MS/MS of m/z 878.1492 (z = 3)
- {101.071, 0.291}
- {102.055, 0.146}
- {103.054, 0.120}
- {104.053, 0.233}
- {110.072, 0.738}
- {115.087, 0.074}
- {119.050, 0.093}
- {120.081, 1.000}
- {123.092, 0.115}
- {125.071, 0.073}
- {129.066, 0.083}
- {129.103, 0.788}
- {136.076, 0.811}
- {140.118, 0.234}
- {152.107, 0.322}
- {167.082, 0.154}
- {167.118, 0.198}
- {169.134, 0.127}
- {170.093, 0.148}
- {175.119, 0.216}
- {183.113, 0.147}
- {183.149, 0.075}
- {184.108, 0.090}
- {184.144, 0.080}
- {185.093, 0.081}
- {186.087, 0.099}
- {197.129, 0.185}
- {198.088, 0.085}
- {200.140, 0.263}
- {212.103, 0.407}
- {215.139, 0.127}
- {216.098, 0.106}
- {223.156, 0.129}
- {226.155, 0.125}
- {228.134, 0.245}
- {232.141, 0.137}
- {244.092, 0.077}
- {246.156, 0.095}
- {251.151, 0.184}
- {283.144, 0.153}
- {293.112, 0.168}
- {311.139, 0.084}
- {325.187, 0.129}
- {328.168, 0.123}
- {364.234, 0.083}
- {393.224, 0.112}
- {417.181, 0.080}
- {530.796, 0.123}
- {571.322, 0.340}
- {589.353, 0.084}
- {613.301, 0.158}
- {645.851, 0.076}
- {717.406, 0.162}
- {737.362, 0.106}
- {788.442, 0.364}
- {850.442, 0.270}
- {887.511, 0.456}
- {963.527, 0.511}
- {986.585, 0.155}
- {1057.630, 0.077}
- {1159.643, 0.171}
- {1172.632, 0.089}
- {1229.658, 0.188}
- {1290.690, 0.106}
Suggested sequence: TLAGADHAIIPVMLGDAVVAQK(+68.03)FAR
Certainty: 90%
Chemical formula: C119H194N32O33S
Precursor error: +1.9 ppm
Matched intensity: 53%
Cleavages seen: 18 of 24
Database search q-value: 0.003
Source protein: 2-amino-3-ketobutyrate coenzyme A ligase (kbl, P0AB78)
Protein positions: 319-343
Protein's organism: Escherichia coli
Neutral mass: 2631.426 Da
Peptide ends: one end was not made by the enzyme
Annotated peaks: 175.119: y1, 246.156: y2, 393.224: y3, 589.353: y4, 717.406: y5, 788.442: y6, 887.511: y7, 986.585: y8, 1057.630: y9, 1172.632: y10, 1229.658: y11, 215.139: b2, 737.362: b8, 850.442: b9, 963.527: b10, 530.796: b11++, 1159.643: b12, 1290.690: b13, 645.851: b13++, 197.129: b2-H2O, 325.187: b4-H2O, 571.322: b12-H2O++, 129.066: int AG, 244.092: int GAD, 328.168: int PVM, 417.181: int MLGD, 613.301: int PVMLGD, 101.071: imm(Q), 104.053: imm(M), 110.072: imm(H), 120.081: imm(F)

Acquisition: Sample from Escherichia coli. The sample: material: whole-cell protein; genotype: wild type; extract: crotonyl-lysine peptide enrichment. Proteolytic enzyme: trypsin. Fragmentation: HCD; instrument: Q Exactive.